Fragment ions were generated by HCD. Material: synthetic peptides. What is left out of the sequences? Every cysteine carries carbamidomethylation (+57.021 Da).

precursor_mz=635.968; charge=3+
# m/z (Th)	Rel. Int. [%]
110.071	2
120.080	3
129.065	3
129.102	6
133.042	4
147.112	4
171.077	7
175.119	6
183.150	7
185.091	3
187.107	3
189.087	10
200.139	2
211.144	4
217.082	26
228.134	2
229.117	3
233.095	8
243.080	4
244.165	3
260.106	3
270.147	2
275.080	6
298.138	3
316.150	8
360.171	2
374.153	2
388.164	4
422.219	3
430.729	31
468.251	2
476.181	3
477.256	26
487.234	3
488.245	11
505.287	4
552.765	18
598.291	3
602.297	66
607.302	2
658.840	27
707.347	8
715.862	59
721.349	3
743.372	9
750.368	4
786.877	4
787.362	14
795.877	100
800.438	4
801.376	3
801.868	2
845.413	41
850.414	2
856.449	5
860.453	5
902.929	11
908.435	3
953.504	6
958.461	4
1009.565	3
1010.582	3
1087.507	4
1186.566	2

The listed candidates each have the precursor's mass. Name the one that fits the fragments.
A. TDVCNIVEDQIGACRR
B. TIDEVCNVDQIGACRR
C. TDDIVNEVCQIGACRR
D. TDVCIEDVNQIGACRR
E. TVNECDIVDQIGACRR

A
Number of matched b and y ions: 14 for A, 5 for B, 7 for C, 10 for D and 5 for E.

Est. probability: 0.99
Peak labels: 795.877 [y13++], 602.297 [y10++], 715.862 [y12++], 845.413 [y14++], 430.729 [y7++], 658.840 [y11++], 217.082 [b2], 552.765 [y9++], 787.362 [y13-NH3++], 902.929 [y15++], 488.245 [y8++], 189.087 [a2], 707.347 [y12-NH3++], 316.150 [b3], 275.080 [int. CN], 175.119 [y1], 860.453 [y7], 388.164 [int. CNI], 133.042 [imm(C(cam))], 786.877 [y13-H2O++], 958.461 [y8-NH3], 129.065 [int. GA], 422.219 [y7-NH3++], 260.106 [int. VC], 487.234 [int. VCNI], 298.138 [b3-H2O], 229.117 [int. VE], 476.181 [b4], 228.134 [int. NI], 1186.566 [y10-NH3], 200.139 [int. NI-CO]